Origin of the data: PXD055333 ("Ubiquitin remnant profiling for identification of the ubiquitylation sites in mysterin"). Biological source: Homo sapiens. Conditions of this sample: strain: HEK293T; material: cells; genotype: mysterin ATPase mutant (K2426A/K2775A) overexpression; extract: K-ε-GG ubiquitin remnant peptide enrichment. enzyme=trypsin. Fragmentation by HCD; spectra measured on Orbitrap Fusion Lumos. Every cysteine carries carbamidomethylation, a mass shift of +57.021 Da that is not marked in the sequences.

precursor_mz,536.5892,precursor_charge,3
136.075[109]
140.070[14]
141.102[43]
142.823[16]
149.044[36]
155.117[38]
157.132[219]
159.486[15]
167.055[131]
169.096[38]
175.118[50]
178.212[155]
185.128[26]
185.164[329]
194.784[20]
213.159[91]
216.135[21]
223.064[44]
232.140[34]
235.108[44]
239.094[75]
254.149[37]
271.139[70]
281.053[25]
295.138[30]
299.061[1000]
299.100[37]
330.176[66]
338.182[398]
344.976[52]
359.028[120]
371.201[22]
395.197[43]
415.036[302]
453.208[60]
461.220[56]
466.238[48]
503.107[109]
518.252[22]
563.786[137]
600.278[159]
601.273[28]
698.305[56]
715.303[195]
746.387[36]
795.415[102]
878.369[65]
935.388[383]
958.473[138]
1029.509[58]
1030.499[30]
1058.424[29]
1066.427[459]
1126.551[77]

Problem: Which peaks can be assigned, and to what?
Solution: {"imm. Y": 136.075, "y1": 175.118, "a2": 185.164, "b2": 213.159, "y2": 338.182, "y3": 453.208, "internal-SK(+114.04)M": 461.220, "y4": 600.278, "y10^2": 698.305, "y5": 715.303, "y6": 878.369, "y7": 935.388, "y8": 1066.427}

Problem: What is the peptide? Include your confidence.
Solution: VLSK(+114.04)MGYDFDYR, near certain